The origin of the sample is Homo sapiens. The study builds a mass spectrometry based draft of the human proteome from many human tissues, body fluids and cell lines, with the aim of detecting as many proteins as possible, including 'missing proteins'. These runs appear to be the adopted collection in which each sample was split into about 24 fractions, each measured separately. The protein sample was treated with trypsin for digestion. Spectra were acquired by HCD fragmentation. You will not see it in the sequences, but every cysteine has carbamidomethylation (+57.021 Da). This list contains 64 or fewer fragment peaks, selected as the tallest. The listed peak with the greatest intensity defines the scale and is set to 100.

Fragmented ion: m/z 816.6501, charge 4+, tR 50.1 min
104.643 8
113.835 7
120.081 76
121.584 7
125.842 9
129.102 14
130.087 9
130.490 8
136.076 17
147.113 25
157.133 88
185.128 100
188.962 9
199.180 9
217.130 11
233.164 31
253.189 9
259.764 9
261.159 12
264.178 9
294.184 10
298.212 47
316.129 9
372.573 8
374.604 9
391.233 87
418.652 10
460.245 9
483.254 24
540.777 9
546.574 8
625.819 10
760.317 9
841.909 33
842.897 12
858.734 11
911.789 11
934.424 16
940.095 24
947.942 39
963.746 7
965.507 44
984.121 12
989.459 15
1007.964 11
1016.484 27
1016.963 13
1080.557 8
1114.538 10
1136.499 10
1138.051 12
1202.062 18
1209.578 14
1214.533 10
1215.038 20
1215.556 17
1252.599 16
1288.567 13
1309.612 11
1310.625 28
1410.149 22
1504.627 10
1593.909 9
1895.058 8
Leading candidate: ALLFSNNTQELHPDPFQTEDPFKSDPFK at M+1
Estimated confidence: 45%
Could also be: ALLFSNNTQ(deam)ELHPDPFQTEDPFKSDPFK [40%]; other [15%]
The 1 Da shift has two readings: isotope or deamidation.
Assignments for the first candidate: 147.11 is y(1), 294.18 is y(2), 391.23 is y(3), 965.51 is y(8), 483.25 is y(8)(2+), 1080.56 is y(9), 540.78 is y(9)(2+), 1209.58 is y(10), 1310.63 is y(11), 841.91 is y(14)(2+), 947.94 is y(16)(2+), 1016.48 is y(17)(2+), 940.10 is y(24)(3+), 185.13 is b(2), 298.21 is b(3), 129.10 is y(1)-18, 130.09 is y(1)-17, 1007.96 is y(17)-17(2+), 157.13 is a(2), 233.16 is int(LF-28), 261.16 is int(LF), 120.08 is imm(F)